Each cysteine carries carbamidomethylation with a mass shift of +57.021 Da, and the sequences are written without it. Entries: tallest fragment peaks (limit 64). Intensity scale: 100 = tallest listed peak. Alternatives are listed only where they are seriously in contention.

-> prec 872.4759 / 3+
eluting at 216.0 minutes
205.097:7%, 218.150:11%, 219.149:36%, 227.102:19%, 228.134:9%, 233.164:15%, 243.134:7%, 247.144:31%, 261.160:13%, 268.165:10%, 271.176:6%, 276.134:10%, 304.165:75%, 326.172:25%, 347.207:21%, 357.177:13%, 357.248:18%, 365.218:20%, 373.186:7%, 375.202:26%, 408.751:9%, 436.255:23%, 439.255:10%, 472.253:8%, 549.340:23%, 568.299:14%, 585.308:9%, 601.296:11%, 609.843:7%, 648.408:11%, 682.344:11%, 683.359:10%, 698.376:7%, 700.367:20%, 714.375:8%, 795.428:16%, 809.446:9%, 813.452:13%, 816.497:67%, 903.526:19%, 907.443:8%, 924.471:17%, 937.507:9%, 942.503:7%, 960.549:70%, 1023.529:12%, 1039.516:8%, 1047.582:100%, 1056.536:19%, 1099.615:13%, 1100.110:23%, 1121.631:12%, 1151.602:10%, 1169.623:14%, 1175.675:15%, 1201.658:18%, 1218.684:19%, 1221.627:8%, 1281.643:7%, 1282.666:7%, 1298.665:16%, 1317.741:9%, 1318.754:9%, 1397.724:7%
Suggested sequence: VFGAPEVLENLEVK[Carbamyl]SGSPAVLAFAK
Est. probability: 0.99
Also possible: -
Modified residues: carbamylation on K14; Elemental formula: C120H191N29O36; Calculated monoisotopic mass: 2614.4007 Da; Precursor error: +2.0 ppm; Share of listed intensity explained: 79%; Protein: Nuclear pore membrane glycoprotein 210 (NUP210, Q8TEM1); Residues: 1711-1735; Protein's organism: Homo sapiens; Residues whose order the peaks leave open: V1-F2, P18-A19, A24-K25
What each peak is: 1047.582 is y11 | 304.165 is b3 | 960.549 is y10 | 816.497 is y8 | 219.149 is a2 | 247.144 is b2 | 375.202 is b4 | 326.172 is int. PEV | 549.340 is y5 | 436.255 is y4 | 347.207 is y3-H2O | 365.218 is y3 | 700.367 is b7 | 1218.684 is y12 | 227.102 is int. PE | 1056.536 is b10 | 903.526 is y9 | 1201.658 is y12-NH3 | 1298.665 is b12 | 1169.623 is b11 | 568.299 is int. PEVLE | 813.452 is b8 | 357.177 is int. LEN | 601.296 is b6 | 648.408 is y6 | 682.344 is int. PEVLEN | 218.150 is y2 | 276.134 is int. FGA | 268.165 is int. PAV | 1151.602 is b11-H2O | 439.255 is int. PEVL | 408.751 is y8++ | 228.134 is int. NL | 1318.754 is y13 iso1 | 1317.741 is y13 | 1039.516 is b10-NH3 | 472.253 is b5 | 942.503 is b9 | 1397.724 is b13 | 1281.643 is b12-NH3 | 609.843 is y12++ | 243.134 is int. LE | 205.097 is int. FG | 373.186 is int. FGAP | 271.176 is int. VK[Carbamyl]

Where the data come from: The biological source of the sample is Homo sapiens. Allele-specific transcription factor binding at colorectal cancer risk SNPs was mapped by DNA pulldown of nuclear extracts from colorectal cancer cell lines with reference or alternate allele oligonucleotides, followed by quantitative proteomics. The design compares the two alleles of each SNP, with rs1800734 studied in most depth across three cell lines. Recorded for this sample: strain: LoVo. Digest: trypsin. Precursor fragmentation: HCD.